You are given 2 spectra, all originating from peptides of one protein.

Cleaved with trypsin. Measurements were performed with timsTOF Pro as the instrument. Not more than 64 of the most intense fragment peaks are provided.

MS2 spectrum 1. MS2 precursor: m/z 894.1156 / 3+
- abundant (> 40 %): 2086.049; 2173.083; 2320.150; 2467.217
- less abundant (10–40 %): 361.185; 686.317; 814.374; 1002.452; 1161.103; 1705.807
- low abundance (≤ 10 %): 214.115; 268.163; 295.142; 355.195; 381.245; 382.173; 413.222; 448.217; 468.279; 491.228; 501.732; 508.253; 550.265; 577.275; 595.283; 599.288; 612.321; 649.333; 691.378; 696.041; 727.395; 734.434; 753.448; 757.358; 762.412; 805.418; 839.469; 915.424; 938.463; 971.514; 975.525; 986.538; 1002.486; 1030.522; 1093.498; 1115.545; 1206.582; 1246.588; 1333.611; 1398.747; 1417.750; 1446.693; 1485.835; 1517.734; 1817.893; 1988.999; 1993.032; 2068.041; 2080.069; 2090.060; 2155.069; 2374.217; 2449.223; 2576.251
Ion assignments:
413.222: y3 +THR
599.288: y5 +GE
686.317: y6 +S
757.358: y7 +A
814.374: y8 +G
915.424: y9 +T
1002.452: y10 +S
501.732: y10++
1115.545: y11 +L
1246.588: y12 +M
1333.611: y13 +S
1446.693: y14 +L
1517.734: y15 +A
1705.807: y17 +ST
938.463: y19++ +GI
1988.999: y20 +L
2086.049: y21 +P
2173.083: y22 +S
2320.150: y23 +F
2467.217: y24 +F
214.115: b2 +NV
361.185: b3 +F
508.253: b4 +F
595.283: b5 +S
805.418: b7 +PL
975.525: b9 +GI
2068.041: y21-H2O
2155.069: y22-H2O
2449.223: y24-H2O
491.228: b4-NH3
577.275: b5-H2O
268.163: internal PLG
295.142: internal FF
355.195: internal SPLG
381.245: internal PLGI
382.173: internal FFS
468.279: internal PLGIS
Ranking:
1. NVFFSPLGISTALSMLSTGASGETHR: secure, 99%

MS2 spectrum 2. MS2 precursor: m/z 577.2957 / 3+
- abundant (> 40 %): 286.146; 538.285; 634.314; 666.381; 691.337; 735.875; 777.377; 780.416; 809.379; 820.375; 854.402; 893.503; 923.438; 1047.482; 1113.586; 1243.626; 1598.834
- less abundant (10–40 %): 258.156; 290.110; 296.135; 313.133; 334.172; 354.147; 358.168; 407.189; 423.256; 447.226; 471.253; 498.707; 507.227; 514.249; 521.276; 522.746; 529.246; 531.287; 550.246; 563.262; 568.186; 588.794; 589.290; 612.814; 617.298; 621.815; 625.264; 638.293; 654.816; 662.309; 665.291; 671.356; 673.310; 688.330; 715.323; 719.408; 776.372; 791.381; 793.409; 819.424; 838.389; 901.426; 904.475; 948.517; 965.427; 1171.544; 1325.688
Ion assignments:
423.256: y3 +YIK
538.285: y4 +D
666.381: y5 +K
780.416: y6 +N
893.503: y7 +I
1113.586: y9 +GY
621.815: y10++ +E
671.356: y11++ +V
735.875: y12++ +E
1598.834: y13 +K
617.298: b5
612.814: y10-H2O++
1047.482: b9-NH3
334.172: internal GYI
358.168: internal NKD
407.189: internal KDY
471.253: internal INKD
Ranking:
1. MKEVEGYINKDYIK: secure, 99%

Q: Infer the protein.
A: Serpin family A member 4 (LOC116046957, A0A8C9YKM6, Sander lucioperca).

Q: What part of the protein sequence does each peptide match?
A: NVFFSPLGISTALSMLSTGASGETHR (65-90), MKEVEGYINKDYIK (274-287).

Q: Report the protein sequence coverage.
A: The peptides cover 40 of the 408 residues, i.e. 10%.